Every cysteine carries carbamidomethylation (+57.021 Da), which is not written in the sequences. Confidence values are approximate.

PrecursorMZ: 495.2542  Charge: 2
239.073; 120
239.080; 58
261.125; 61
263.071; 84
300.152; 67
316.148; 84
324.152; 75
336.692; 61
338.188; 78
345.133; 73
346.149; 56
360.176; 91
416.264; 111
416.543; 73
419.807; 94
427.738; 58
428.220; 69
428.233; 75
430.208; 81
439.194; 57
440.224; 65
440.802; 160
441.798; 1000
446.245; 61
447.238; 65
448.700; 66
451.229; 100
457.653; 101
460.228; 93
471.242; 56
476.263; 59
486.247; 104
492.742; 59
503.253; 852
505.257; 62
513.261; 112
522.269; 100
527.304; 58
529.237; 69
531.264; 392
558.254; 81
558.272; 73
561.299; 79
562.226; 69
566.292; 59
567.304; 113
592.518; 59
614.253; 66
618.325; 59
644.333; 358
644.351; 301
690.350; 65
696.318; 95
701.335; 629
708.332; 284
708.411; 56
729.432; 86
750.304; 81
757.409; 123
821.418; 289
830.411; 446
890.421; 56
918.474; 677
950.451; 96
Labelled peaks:
- 561.30: y5+
- 708.33: y6+ +M(ox)
- 821.42: y7+ +I
- 918.47: y8+ +P
- 644.33: y6-CH4SO+
- 451.23: y8-NH3++
- 486.25: parent-H2O++
Sequence: APIM(ox)DALSR (probable)
Molecular formula: C41H72N12O14S; Monoisotopic mass: 988.5012 Da; Error: -7.4 ppm; Intensity explained: 20%; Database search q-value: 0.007; Protein's organism: Caulobacter vibrioides; Precursor neutral mass: 988.494 Da; Order taken from the database: D5-R9

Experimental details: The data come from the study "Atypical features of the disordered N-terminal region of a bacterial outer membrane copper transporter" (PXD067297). The origin of the sample is Caulobacter vibrioides NA1000. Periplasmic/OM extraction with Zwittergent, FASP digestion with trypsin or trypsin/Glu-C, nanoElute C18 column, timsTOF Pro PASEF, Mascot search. Sample conditions: strain: NA1000; medium: PYE. The digestion used trypsin. Data acquired on timsTOF Pro.